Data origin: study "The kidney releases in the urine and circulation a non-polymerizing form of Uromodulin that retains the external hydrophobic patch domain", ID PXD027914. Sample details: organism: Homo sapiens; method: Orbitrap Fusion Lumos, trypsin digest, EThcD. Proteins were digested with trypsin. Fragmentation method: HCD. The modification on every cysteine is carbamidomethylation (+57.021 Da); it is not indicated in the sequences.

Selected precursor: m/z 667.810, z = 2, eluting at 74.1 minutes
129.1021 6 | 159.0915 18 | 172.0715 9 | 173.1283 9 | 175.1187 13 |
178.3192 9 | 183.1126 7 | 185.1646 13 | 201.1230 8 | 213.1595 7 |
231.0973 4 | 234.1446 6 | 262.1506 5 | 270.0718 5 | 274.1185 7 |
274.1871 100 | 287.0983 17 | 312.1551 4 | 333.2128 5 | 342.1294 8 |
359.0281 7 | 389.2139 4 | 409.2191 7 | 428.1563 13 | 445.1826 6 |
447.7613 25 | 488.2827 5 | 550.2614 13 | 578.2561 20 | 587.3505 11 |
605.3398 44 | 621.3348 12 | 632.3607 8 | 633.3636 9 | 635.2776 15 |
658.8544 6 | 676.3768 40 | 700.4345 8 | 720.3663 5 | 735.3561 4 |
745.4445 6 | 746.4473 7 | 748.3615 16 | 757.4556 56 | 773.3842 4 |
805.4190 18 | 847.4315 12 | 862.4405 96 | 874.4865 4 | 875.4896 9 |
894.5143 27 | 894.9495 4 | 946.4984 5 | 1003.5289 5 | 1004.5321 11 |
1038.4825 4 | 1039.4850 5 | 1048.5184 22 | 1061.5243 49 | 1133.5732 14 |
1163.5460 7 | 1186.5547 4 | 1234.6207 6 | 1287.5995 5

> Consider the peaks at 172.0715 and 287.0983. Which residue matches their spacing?
Delta = 115.0268; match: aspartate (D) (residue mass 115.0269).

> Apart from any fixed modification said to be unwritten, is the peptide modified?
No modifications to list.

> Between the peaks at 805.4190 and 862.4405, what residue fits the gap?
The peaks are 57.0215 apart, matching glycine (G) with residue mass 57.0215.

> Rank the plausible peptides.
- GNDWGEAPVFSR | 99%

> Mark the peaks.
159.0915 [imm W] | 172.0715 [b2] | 175.1187 [y1] | 262.1506 [y2] | 270.0718 [b3-NH3] | 287.0983 [b3] | 409.2191 [y3] | 605.3398 [y5] | 676.3768 [y6] | 805.4190 [y7] | 862.4405 [y8] | 1048.5184 [y9] | 1163.5460 [y10]
Likely also present: VTEEEIAEVVSK (2+), giving 201.1230 [b2] | 234.1446 [y2] | 333.2128 [y3] | 632.3607 [y6] | 745.4445 [y7] | 874.4865 [y8] | 1003.5289 [y9]